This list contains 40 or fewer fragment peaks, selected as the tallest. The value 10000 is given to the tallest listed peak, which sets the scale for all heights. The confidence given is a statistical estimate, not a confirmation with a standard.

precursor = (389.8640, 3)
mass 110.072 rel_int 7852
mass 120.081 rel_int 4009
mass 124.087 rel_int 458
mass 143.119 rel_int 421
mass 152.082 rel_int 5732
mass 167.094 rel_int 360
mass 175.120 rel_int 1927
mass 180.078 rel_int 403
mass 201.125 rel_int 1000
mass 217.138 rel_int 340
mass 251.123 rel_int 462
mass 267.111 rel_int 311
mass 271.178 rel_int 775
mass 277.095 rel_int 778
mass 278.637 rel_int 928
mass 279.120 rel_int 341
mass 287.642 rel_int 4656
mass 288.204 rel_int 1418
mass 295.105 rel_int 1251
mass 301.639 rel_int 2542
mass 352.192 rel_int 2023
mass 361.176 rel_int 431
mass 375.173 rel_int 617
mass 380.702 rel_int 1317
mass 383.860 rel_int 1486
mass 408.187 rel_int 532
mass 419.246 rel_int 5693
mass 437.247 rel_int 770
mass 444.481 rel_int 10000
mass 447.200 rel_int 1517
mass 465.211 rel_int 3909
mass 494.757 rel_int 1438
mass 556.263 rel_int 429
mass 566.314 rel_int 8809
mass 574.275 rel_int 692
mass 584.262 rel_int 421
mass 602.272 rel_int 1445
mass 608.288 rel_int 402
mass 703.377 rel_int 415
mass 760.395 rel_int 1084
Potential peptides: {"[Acetyl]-HDLGHFMLR": 0.99}
Chemical formula: C52H78N16O13S; Calculated mass: 1166.5655 Da; Intensity explained: 75%; Source protein: Flavin reductase (NADPH) (BLVRB, P30043); Species: Homo sapiens; Neutral mass: 1166.570 Da; Order taken from the database: none
What each peak is: imm. H at 110.072; imm. F at 120.081; a1 at 152.082; y1 at 175.120; b1 at 180.078; a2 at 267.111; y2-NH3 at 271.178; b2-H2O at 277.095; y2 at 288.204; b2 at 295.105; b5(2+) at 301.639; y5(2+) at 352.192; b6(2+) at 375.173; y6(2+) at 380.702; p-H2O(3+) at 383.860; b3 at 408.187; y3 at 419.246; y7(2+) at 437.247; b4-H2O at 447.200; b4 at 465.211; y8(2+) at 494.757; y4 at 566.314; a5 at 574.275; b5-H2O at 584.262; b5 at 602.272; y5 at 703.377; y6 at 760.395

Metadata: The analysed material came from Homo sapiens. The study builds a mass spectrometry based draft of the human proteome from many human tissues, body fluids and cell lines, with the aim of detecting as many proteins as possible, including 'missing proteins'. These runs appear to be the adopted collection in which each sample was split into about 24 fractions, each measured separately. enzyme=trypsin. Frag. method: HCD.